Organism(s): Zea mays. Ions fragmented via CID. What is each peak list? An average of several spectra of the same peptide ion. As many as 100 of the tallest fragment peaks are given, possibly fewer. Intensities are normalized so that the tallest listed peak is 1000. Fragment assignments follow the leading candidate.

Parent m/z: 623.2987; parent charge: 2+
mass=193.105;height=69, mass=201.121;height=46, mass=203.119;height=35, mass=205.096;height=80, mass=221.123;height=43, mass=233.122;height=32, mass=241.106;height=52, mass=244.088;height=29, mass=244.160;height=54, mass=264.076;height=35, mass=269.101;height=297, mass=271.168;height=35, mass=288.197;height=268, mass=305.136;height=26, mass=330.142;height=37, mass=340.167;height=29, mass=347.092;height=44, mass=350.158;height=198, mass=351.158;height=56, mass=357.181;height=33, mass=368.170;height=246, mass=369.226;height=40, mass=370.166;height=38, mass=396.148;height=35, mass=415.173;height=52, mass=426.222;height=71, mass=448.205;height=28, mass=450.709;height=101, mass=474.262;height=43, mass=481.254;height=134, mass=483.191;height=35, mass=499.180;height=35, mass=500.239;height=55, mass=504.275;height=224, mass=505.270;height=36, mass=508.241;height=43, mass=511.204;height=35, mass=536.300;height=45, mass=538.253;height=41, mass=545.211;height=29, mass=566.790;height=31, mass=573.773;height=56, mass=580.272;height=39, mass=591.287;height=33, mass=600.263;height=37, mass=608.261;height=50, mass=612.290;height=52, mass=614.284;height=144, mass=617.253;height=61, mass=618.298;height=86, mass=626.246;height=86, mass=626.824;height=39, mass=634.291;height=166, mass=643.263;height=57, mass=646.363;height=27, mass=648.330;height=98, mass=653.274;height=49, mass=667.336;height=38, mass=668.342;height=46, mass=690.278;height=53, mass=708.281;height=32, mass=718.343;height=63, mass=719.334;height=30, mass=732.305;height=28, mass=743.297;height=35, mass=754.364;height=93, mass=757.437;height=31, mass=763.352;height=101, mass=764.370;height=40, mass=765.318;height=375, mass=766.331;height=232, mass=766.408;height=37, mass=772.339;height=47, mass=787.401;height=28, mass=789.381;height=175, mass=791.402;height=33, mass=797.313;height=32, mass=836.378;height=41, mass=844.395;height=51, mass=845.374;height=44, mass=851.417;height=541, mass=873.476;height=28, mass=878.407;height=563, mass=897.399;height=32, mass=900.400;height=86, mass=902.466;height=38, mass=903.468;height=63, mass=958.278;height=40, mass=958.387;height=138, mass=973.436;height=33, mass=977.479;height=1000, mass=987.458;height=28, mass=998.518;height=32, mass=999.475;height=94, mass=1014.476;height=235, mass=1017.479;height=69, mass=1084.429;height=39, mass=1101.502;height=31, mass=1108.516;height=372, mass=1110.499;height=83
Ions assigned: a2 = 241.11, b2 = 269.10, y2-17 = 271.17, y2 = 288.20, int. C[Carbamidomethyl]AD = 347.09, b3-18 = 350.16, b3-18 13C = 351.16, b3 = 368.17, y4 = 474.26, b4 = 481.25, b5 = 612.29, prec-18(2+) = 614.28, y5-17 = 617.25, y5 = 634.29, y6 = 765.32, y6 13C = 766.33, y7 = 878.41, b8 = 958.39, y8 = 977.48, y9 = 1108.52
Best hit: HMVLMC[Carbamidomethyl]ADLR
Reliability: 99%
Alternatives: none
Elemental formula: C51H88N16O14S3
Theoretical neutral mass: 1244.5828 Da
Share of listed intensity explained: 49%